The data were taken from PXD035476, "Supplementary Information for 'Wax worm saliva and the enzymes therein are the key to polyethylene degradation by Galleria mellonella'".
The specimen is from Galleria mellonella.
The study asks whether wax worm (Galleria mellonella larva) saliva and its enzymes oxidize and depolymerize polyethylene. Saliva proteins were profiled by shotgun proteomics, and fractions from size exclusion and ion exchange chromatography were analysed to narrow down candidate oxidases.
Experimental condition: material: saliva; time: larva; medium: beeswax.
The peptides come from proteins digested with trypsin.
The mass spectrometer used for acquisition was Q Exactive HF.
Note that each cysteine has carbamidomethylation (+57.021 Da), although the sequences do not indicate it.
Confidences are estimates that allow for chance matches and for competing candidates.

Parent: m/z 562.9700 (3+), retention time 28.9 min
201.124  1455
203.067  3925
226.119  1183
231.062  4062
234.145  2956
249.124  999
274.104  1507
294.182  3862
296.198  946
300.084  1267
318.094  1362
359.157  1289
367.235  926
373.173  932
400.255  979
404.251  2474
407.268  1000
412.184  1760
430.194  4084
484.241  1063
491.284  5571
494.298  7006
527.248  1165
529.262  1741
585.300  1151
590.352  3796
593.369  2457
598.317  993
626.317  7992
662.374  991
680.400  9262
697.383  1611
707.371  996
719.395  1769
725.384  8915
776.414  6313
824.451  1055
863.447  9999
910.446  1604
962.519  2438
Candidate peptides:
#1 DDKAPVVVSGEVSGLSK: 0.99
PTMs: none
Calculated monoisotopic mass: 1685.8836 Da
Precursor error: +2.7 ppm
Bond coverage: 13 of 16
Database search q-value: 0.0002
From protein: Superoxide dismutase [Cu-Zn] (LOC113511438, A0ABM3MW86)
Location: 23-39
Taxon: Galleria mellonella
Residues the ladder does not order: G14-L15, S16-K17
Peaks accounted for: 234.15 y(2), 404.25 y(4), 491.28 y(5), 590.35 y(6), 719.40 y(7), 776.41 y(8), 863.45 y(9), 962.52 y(10), 231.06 b(2), 359.16 b(3), 430.19 b(4), 527.25 b(5), 626.32 b(6), 725.38 b(7), 824.45 b(8), 412.18 b(4)-H2O, 707.37 b(7)-H2O, 203.07 a(2), 598.32 a(6), 201.12 LS internal, 274.10 SGE internal, 296.20 PVV internal, 367.24 APVV internal, 373.17 VSGE internal